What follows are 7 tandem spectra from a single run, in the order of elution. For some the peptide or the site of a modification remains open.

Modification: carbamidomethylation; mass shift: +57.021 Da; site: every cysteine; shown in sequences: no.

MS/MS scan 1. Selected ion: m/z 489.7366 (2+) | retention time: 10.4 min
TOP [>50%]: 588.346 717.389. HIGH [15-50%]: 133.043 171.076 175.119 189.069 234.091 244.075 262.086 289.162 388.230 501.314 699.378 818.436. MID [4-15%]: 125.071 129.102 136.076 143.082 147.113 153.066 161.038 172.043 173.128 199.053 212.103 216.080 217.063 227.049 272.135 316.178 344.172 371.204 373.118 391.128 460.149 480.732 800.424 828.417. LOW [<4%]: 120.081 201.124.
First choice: CTESLVNR (0.99)
Molecular formula: C38H67N13O15S; Monoisotopic mass: 977.4600 Da; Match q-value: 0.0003
Fragment ions: {"a1+": 133.043, "int. SL-CO": 173.128, "y1+": 175.119, "int. SL": 201.124, "a2+": 234.091, "b2-H2O+": 244.075, "b2+": 262.086, "y2-NH3+": 272.135, "y2+": 289.162, "y3-NH3+": 371.204, "b3-H2O+": 373.118, "y3+": 388.230, "b3+": 391.128, "b4-H2O+": 460.149, "prec-H2O++": 480.732, "y4+": 501.314, "y5+": 588.346, "y6-H2O+": 699.378, "y6+": 717.389, "y7-H2O+": 800.424, "y7+": 818.436}

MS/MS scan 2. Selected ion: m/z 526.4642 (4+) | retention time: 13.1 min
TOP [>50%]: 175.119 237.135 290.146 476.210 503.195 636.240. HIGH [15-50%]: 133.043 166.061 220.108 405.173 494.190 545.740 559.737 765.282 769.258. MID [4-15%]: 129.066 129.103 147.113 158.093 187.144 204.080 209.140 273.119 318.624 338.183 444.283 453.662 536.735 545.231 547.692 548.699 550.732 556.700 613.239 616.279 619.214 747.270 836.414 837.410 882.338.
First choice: VHTECCH(ox)GDLLECADDR (0.70)
Fragment ions: {"Imm-C(cam)": 133.043, "y1-NH3+": 158.093, "y1+": 175.119, "a2+": 209.140, "b2+": 237.135, "y2-NH3+": 273.119, "y2+": 290.146, "y5++": 318.624, "b3+": 338.183, "y3+": 405.173, "y4+": 476.210, "y9-NH3++": 545.231, "b9-H2O++": 547.692, "b9++": 556.700, "b10++": 613.239, "y5-NH3+": 619.214, "y5+": 636.240, "y6-H2O+": 747.270, "y6+": 765.282}

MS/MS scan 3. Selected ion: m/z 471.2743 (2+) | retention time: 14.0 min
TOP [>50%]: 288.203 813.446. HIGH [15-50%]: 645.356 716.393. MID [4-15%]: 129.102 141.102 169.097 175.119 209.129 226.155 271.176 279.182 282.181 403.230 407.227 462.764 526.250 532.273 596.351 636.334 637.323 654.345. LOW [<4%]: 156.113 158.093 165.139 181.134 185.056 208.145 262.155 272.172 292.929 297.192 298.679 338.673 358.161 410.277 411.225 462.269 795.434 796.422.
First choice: KPALEDLR (0.99)
Molecular formula: C41H72N12O13; Monoisotopic mass: 940.5342 Da; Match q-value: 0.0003
Fragment ions: {"int. PA-CO": 141.102, "y1-NH3+": 158.093, "int. PA": 169.097, "y1+": 175.119, "b2-H2O+": 208.145, "b2-NH3+": 209.129, "b2+": 226.155, "y2-NH3+": 271.176, "b3-H2O+": 279.182, "int. PAL": 282.181, "y2+": 288.203, "b3+": 297.192, "int. LED": 358.161, "y3+": 403.230, "y7++": 407.227, "b4+": 410.277, "int. PALE": 411.225, "prec-H2O++": 462.269, "prec-NH3++": 462.764, "int. PALED": 526.250, "y4+": 532.273, "b6-H2O+": 636.334, "b6-NH3+": 637.323, "y5+": 645.356, "b6+": 654.345, "y6+": 716.393, "y7-H2O+": 795.434, "y7-NH3+": 796.422, "y7+": 813.446}

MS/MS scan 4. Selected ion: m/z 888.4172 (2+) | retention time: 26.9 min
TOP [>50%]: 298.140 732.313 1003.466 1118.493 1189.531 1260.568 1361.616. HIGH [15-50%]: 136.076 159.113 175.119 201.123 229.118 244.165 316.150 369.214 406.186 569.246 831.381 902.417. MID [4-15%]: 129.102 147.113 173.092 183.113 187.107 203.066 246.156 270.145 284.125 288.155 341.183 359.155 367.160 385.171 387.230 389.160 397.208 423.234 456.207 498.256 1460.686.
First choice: LSS(fo)VTAADTAVYYCAR (0.60); alternatively (fo)-LSSVTAADTAVYYCAR (0.15); alternatively LS(fo)SVTAADTAVYYCAR (0.10)
The peaks do not settle the modification site.
Fragment ions (best match): {"Imm-Y": 136.076, "int. TA": 173.092, "y1+": 175.119, "b2-H2O+": 183.113, "b2+": 201.123, "int. SS(fo)": 203.066, "y2+": 246.156, "a3+": 288.155, "b3-H2O+": 298.140, "b3+": 316.150, "int. TAAD": 359.155, "y3-NH3+": 389.160, "b4-H2O+": 397.208, "y3+": 406.186, "b5-H2O+": 498.256, "y4+": 569.246, "y5+": 732.313, "y6+": 831.381, "y7+": 902.417, "y8+": 1003.466, "y9+": 1118.493, "y10+": 1189.531, "y11+": 1260.568, "y12+": 1361.616, "y13+": 1460.686}

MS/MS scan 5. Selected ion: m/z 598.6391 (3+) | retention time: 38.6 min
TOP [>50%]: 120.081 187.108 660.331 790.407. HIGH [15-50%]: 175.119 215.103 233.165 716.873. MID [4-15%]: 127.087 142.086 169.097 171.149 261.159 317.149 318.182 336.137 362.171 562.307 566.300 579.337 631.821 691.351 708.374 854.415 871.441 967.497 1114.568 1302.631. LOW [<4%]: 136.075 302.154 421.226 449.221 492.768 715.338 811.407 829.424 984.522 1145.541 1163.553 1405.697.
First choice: DVFLGMFLYEYAR(me)R (0.85)
Molecular formula: C85H124N20O21S; Monoisotopic mass: 1792.8971 Da; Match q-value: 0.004
Fragment ions: {"Imm-F": 120.081, "Imm-Y": 136.075, "y1+": 175.119, "a2+": 187.108, "b2+": 215.103, "int. FL-CO": 233.165, "int. FL": 261.159, "int. LGM": 302.154, "int. FLG": 318.182, "int. GMF": 336.137, "b3+": 362.171, "int. FLGM": 449.221, "y7++": 492.768, "y4-NH3+": 562.307, "y8++": 566.300, "y4+": 579.337, "y9++": 631.821, "y10++": 660.331, "y5-NH3+": 691.351, "y5+": 708.374, "y11++": 716.873, "y12++": 790.407, "y6-NH3+": 854.415, "y6+": 871.441, "y7-NH3+": 967.497, "y7+": 984.522, "y8-NH3+": 1114.568, "y10-NH3+": 1302.631}

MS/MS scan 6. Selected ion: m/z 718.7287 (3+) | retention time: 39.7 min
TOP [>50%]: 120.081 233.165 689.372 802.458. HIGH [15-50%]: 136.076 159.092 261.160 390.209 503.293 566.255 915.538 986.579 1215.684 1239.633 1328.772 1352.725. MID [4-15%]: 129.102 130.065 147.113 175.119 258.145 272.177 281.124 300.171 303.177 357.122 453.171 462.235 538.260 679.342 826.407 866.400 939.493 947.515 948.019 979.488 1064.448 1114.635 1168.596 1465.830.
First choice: IFIDEAHITQALIWLSQR (0.99)
Molecular formula: C100H156N26O27; Monoisotopic mass: 2153.1633 Da; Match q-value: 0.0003
Fragment ions: {"Imm-F": 120.081, "Imm-W": 159.092, "y1+": 175.119, "a2+": 233.165, "b2+": 261.160, "int. IW-CO": 272.177, "int. IW": 300.171, "y2+": 303.177, "y3+": 390.209, "int. DEAH": 453.171, "y4+": 503.293, "y5+": 689.372, "y6+": 802.458, "b7+": 826.407, "y7+": 915.538, "b8+": 939.493, "y16++": 947.515, "y16++ isotope": 948.019, "y8+": 986.579, "y9+": 1114.635, "b10+": 1168.596, "y10+": 1215.684, "b11+": 1239.633, "y11+": 1328.772, "b12+": 1352.725}

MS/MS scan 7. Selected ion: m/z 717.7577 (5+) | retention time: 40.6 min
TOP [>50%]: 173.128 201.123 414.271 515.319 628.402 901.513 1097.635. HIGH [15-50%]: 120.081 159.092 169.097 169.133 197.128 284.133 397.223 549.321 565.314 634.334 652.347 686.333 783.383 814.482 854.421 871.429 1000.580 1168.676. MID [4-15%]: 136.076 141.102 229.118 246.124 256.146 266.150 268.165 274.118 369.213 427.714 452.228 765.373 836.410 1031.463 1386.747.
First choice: DLGEENFK(hex)ALVLIAFAQYLQQCPFEDHVK (0.30)
Fragment ions: {"Imm-F": 120.081, "Imm-Y": 136.076, "a2+": 201.123, "b2+": 229.118, "y7-NH3++": 427.714, "y7+": 871.429, "y8+": 1031.463}

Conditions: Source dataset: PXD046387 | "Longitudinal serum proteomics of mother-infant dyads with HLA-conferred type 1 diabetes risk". The biological material was derived from Homo sapiens. Serum proteomes were profiled longitudinally in mother-infant dyads with HLA-conferred type 1 diabetes susceptibility, where infants were weaned to extensively hydrolyzed or regular infant formula. Maternal samples were taken in pregnancy, at delivery and postpartum, and infant samples from cord blood onward, to study feeding effects, dyad correlations and perinatal and age-related changes. Conditions of this sample: material: cord blood serum; clinical group: HLA-conferred type 1 diabetes risk; time: birth. Protease for the digest: trypsin. MS2 spectra: HCD, acquired on Q Exactive HF.